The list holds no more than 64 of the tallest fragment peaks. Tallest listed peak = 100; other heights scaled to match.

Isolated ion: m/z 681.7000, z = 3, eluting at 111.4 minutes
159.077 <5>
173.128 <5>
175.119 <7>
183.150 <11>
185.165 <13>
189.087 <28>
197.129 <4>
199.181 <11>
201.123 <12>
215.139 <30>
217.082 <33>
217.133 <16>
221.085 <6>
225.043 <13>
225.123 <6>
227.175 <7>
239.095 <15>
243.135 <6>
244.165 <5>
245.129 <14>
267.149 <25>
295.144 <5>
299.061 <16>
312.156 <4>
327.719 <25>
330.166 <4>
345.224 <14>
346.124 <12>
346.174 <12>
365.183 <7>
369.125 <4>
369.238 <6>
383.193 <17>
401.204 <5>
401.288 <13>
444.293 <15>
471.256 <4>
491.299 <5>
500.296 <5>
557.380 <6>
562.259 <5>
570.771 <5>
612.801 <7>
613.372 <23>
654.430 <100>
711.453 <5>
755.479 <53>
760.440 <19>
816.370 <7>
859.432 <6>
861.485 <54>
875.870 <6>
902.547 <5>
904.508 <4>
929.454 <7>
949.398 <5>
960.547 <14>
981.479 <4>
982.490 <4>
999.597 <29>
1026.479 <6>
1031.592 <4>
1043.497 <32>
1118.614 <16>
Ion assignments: y1 (175.119) | y3 (345.224) | y4 (444.293) | y5 (557.380) | y6 (654.430) | y6 2+ (327.719) | y7 (755.479) | y8 (902.547) | y9 (999.597) | y9 2+ (500.296) | b2 (217.082) | b3 (346.124) | b7 (816.370) | b8 (929.454) | b9 (1043.497) | b10 2+ (570.771) | y7-H2O 2+ (369.238) | y9-H2O 2+ (491.299) | y16-H2O 2+ (904.508) | b9-NH3 (1026.479) | b10-NH3 2+ (562.259) | a2 (189.087) | EL-CO internal (215.139) | PF-CO internal (217.133) | EL-H2O internal (225.123) | EL internal (243.135) | PF internal (245.129) | PFT internal (346.174) | LNKD internal (471.256)
Suggested sequence: SEELNKDLNPFTPLVGIR selected as M+1 (fairly confident, 90%)
Modifications: none
Calculated mass: 2041.0844 Da
Protein: Threonylcarbamoyl-AMP synthase (YRDC, Q86U90)
Residues: 156-173
Species: Homo sapiens
Residues the ladder does not order: S1-E2, L4-D7, G16-I17

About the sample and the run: The sample under study is from Homo sapiens. The sample: material: cord blood-derived erythroid cells; fraction: SCX fraction 3; method: Q Exactive, label-free. The digest was prepared with trypsin. How were the ions fragmented? By HCD.